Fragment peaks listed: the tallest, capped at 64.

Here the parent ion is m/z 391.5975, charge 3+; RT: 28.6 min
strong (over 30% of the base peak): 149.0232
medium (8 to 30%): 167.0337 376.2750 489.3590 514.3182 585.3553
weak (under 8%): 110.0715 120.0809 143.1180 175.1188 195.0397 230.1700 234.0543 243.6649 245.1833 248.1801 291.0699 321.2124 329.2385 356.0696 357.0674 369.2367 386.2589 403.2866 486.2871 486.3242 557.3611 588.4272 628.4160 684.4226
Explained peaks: 230.17 [whole tag], 245.18 [y2²⁺], 329.24 [b1], 376.28 [y1], 386.26 [b2], 486.32 [a3], 489.36 [y2], 514.32 [b3], 557.36 [a4], 585.36 [b4], 588.43 [y3], 684.42 [b5]
Top hit: (tmt)-VGQAVLK(tmt)
Posterior probability: 99%
Lower-ranked matches: nothing close
Mods: a TMT 6/10/11-plex tag on the N-terminus and a TMT 6/10/11-plex tag on K7; Formula: C48[13C]8H99N11[15N]2O13; Calculated monoisotopic mass: 1171.7694 Da; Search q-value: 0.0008

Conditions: Organism of origin: Oceanidesulfovibrio marinus. Recorded for this sample: run type: fraction series; strain: CS1; material: cells. The sample was digested using trypsin. Setup: Q Exactive Plus, HCD.